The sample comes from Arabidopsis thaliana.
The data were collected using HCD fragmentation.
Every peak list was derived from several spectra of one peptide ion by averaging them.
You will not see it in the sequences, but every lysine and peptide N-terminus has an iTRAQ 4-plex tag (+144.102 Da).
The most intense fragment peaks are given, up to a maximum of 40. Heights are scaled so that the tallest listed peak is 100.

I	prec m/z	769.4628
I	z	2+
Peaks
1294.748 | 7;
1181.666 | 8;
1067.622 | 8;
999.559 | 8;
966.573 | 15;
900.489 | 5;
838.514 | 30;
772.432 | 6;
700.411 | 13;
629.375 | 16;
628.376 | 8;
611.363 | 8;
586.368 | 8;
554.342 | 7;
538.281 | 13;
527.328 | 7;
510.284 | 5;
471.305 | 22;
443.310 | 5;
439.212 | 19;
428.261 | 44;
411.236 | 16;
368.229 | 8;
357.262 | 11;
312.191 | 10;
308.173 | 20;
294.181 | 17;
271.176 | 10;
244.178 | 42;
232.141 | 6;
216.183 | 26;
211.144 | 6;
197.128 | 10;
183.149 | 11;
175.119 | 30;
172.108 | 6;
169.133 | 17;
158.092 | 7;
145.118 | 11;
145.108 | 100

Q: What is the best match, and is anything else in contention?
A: VLNTGAPITVPVGR, secure, 99%

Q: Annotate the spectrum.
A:
tag ion	145.108
y4	428.261
b1	244.178
y8	838.514
y1	175.119
a1	216.183
b3	471.305
int. PIT-H2O	294.181
int. VP-CO	169.133
b5	629.375
y4-NH3	411.236
y10	966.573
b6	700.411
int. PI-CO	183.149
b2	357.262
int. VP	197.128
int. PIT	312.191
y11	1067.622
b5-H2O	611.363
y6	628.376
y12	1181.666
b4-H2O	554.342
y1-NH3	158.092
y5	527.328
y13	1294.748
int. PI	211.144
y2	232.141
a3	443.310

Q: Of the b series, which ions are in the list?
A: b1, b2, b3, b5 and b6.

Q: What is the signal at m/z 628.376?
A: m/z 628.376 is due to y6, that is, the last 6 residues (TVPVGR), charge 1+.